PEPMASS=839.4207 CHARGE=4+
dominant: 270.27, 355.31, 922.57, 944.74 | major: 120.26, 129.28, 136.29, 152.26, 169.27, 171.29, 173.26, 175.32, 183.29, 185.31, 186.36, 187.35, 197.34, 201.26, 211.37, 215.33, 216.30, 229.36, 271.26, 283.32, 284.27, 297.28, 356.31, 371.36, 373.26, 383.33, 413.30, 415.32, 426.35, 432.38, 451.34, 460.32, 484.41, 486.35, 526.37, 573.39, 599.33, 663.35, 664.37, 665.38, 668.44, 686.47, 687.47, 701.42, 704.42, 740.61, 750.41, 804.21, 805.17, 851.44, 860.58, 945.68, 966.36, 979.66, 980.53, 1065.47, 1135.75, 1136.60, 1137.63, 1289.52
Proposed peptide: GTLM[Oxidation]ATLPANVPGDIPAIGFISHVDTSPDC[Carbamidomethyl]SGK (90%)
Modifications: oxidation on M4 and carbamidomethylation on C30
Calculated mass: 3353.6272 Da
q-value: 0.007
From protein: Peptidase T (pepT, P65804)
Protein's organism: Escherichia coli
Residues the ladder does not order: G1-M4, A5-T6, P8-V11, P12-I15, P16-A17, G19-I21, S22-H23, P28-D29, C30-K33
Assignments: 120.26 immonium F; 426.35 y8(2+); 451.34 y4; 573.39 b6-H2O; 663.35 y6; 686.47 b7-H2O; 687.47 b7-H2O 13C; 704.42 b7; 750.41 y7; 804.21 y15(2+); 851.44 y8; 860.58 y16(2+); 922.57 y27(3+); 944.74 y18(2+); 966.36 y9; 979.66 y29(3+); 1065.47 y10; 1135.75 y22(2+); 1289.52 y12

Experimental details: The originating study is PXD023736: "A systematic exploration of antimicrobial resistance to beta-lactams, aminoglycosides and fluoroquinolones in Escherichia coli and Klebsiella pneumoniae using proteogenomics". The biological material was derived from Escherichia coli. The digest was prepared with trypsin. Fragmentation: HCD; instrument: Orbitrap Fusion Lumos. MS2 resolution: low (0.5 m/z tolerance).